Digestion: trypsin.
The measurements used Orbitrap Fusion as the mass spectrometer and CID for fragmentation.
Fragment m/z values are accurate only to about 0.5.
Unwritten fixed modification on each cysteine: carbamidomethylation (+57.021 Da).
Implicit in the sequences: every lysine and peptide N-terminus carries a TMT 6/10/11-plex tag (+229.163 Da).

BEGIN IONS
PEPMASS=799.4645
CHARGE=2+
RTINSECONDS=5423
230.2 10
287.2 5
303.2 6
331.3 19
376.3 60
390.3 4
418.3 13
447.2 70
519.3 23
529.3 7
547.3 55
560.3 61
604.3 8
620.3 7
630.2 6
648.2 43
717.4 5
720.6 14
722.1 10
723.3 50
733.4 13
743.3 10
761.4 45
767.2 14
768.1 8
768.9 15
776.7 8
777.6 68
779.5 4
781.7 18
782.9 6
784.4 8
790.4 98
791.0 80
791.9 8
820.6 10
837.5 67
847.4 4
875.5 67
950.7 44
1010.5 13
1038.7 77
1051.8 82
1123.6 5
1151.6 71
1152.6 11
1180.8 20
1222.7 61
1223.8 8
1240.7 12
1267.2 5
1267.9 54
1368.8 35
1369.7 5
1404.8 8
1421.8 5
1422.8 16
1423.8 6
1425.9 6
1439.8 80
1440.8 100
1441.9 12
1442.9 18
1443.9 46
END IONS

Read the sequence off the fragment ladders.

Taking the precursor at m/z 799.4645 with its charge of 2+, we get a neutral mass of 1596.914 Da.

The y ladder begins at 19.018 (water plus a proton) and is read from the C-terminus:
y1 376.3: +357.3 = K(+229.16)
y2 447.2: +70.9 = A
y3 560.3: +113.1 = L/I
y4 723.3: +163.0 = Y
y5 837.5: +114.2 = N
y6 950.7: +113.2 = L/I
y7 1051.8: +101.1 = T
y8 1180.8: +129.0 = E
y9 1267.9: +87.1 = S
Subtract the last y ion from the whole peptide (MH+): 330.0 = T with the terminal +229.16

Stepping through the b ions from the N-terminus, beginning from a proton (1.007):
b1 331.3: +330.3 = T with the terminal +229.16
b2 418.3: +87.0 = S
b3 547.3: +129.0 = E
b4 648.2: +100.9 = T
b5 761.4: +113.2 = L/I
b6 875.5: +114.1 = N
b7 1038.7: +163.2 = Y
b8 1151.6: +112.9 = L/I
b9 1222.7: +71.1 = A
From the final b ion to the whole peptide (MH+ minus water): 357.2 = K(+229.16)

The peptide comes out as TSETLNYLAK, calculated mass 1596.913 Da. The ladders do not distinguish L from I.

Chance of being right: 0.99
Peak assignments: 303.2: a1+; 331.3: b1+; 376.3: y1+; 390.3: a2+; 418.3: b2+; 447.2: y2+; 519.3: a3+; 529.3: b3-H2O+; 547.3: b3+; 560.3: y3+; 620.3: a4+; 630.2: b4-H2O+; 648.2: b4+; 723.3: y4+; 733.4: a5+; 743.3: b5-H2O+; 761.4: b5+; 790.4: parent-H2O++; 820.6: y5-NH3+; 837.5: y5+; 847.4: a6+; 875.5: b6+; 950.7: y6+; 1010.5: a7+; 1038.7: b7+; 1051.8: y7+; 1123.6: a8+; 1151.6: b8+; 1152.6: b8+ 13C; 1180.8: y8+; 1222.7: b9+; 1223.8: b9+ 13C; 1267.9: y9+